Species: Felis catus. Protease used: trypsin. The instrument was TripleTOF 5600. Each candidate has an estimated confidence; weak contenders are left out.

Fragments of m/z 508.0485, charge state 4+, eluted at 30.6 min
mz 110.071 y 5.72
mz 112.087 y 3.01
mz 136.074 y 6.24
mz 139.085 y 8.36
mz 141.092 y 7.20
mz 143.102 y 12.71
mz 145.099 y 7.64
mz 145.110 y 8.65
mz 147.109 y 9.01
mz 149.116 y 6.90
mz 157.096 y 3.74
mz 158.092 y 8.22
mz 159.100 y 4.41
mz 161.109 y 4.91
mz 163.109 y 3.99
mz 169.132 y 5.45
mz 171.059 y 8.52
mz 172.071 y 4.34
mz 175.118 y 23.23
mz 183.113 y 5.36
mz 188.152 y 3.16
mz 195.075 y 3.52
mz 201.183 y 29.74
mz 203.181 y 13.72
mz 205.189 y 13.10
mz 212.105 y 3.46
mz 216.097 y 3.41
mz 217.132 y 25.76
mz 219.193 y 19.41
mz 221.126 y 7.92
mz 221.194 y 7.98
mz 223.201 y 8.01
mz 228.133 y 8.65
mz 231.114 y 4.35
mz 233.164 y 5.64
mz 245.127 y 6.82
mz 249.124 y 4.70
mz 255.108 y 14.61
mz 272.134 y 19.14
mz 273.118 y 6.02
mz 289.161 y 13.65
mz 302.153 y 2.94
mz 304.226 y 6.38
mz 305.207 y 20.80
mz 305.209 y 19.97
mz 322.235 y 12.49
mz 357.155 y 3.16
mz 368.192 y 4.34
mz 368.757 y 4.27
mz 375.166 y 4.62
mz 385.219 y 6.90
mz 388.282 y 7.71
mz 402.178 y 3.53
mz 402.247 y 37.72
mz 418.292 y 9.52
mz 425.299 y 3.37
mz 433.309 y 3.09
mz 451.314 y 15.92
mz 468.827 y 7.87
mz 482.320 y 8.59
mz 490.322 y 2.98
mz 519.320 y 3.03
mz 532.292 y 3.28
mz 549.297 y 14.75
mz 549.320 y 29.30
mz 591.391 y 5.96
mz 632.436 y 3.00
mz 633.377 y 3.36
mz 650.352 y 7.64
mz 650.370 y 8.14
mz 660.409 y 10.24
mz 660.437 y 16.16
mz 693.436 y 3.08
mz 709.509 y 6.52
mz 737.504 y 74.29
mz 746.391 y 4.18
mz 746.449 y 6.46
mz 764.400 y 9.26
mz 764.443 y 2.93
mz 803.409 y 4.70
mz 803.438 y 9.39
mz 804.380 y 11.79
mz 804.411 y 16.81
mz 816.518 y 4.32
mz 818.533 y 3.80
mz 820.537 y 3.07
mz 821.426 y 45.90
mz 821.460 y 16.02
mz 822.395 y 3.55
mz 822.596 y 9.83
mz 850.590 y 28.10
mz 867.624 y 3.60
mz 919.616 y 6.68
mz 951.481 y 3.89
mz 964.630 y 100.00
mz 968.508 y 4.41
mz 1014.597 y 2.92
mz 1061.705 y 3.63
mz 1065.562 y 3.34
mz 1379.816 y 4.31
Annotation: 175.118 [y1 +R]; 289.161 [y2 +N]; 402.247 [y3 +L]; 549.320 [y4 +F]; 650.370 [y5 +T]; 764.400 [y6 +N]; 821.426 [y7 +G]; 968.508 [y8 +F]; 1065.562 [y9 +P]; 737.504 [b1 +[iTRAQ8plex]-K[iTRAQ8plex]]; 850.590 [b2 +L]; 964.630 [b3 +N]; 1061.705 [b4 +P]; 1379.816 [b7 +FGN]; 158.092 [y1-NH3]; 272.134 [y2-NH3]; 385.219 [y3-NH3]; 532.292 [y4-NH3]; 746.391 [y6-H2O]; 803.409 [y7-H2O]; 804.411 [y7-NH3]; 951.481 [y8-NH3]; 709.509 [a1]; 822.596 [a2]; 172.071 [int(GN)]; 212.105 [int(NP)]; 216.097 [int(NT)]; 217.132 [int(PF-CO)]; 221.126 [int(TF-CO)]; 228.133 [int(LN)]; 231.114 [int(TF-H2O)]; 245.127 [int(PF)]; 249.124 [int(TF)]; 255.108 [int(GNT-H2O)]; 273.118 [int(GNT)]; 112.087 [immonium R-NH3]
Suggested sequence: [iTRAQ8plex]-K[iTRAQ8plex]LNPFGNTFLNR
Confidence: very strong
Monoisotopic mass: 2028.1730 Da | Mass error: -4.0 ppm | Share of listed intensity explained: 53% | Bonds covered: 11 of 11 | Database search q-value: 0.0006 | Order not shown by the fragments: none